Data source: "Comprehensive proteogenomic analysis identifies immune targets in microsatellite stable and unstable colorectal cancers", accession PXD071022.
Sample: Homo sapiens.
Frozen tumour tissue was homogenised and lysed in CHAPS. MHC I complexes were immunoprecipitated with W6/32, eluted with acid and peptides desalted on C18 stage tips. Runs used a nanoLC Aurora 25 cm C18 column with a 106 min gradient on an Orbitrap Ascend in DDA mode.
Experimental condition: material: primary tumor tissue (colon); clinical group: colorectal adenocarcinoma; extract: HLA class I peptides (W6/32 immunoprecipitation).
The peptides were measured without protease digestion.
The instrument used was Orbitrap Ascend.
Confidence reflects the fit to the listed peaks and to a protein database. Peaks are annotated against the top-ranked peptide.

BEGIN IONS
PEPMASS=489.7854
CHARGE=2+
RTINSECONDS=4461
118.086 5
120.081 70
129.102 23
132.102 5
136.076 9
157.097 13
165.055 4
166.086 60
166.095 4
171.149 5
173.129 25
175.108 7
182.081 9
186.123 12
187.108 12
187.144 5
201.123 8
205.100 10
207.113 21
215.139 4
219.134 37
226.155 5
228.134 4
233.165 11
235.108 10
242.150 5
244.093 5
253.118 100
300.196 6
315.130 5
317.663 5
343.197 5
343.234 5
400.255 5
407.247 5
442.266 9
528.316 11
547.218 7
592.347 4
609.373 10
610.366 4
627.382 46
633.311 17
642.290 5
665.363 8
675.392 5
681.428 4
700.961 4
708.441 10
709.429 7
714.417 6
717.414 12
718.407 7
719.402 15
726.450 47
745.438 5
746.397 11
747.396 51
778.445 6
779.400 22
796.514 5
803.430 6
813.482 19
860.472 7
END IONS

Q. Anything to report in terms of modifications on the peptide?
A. No modifications to list.

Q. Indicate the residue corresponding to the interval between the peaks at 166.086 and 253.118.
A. They sit 87.032 apart, and that matches serine (S) (residue mass 87.032).

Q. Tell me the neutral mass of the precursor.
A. It is 977.556 Da, since (m/z − 1.00728) × 2 gives that value.

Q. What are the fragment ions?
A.
mz,ion
166.086,y1 +F
253.118,y2 +S
186.123,b2 +GK
400.255,b4 +TL
528.316,b5 +Q
627.382,b6 +V
726.450,b7 +V
813.482,b8 +S
407.247,b8 2+
235.108,y2-H2O
609.373,b6-H2O
708.441,b7-H2O
709.429,b7-NH3
187.108,internal VS
187.144,internal TL-CO
215.139,internal TL
228.134,internal QV
242.150,internal LQ
343.197,internal TLQ
343.234,internal KTL
442.266,internal TLQV
120.081,imm(F)

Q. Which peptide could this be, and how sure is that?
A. GKTLQVVSF
Estimated confidence: 0.99

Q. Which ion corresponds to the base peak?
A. The m/z 253.118 peak is y2, meaning the last 2 residues (SF), charge 1+.

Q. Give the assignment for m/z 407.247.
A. It is b8 2+ at m/z 407.247: the first 8 residues (GKTLQVVS), charge 2+.

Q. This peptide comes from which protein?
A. Transcriptional regulator ATRX (ATRX, P46100), residues 1599 to 1607.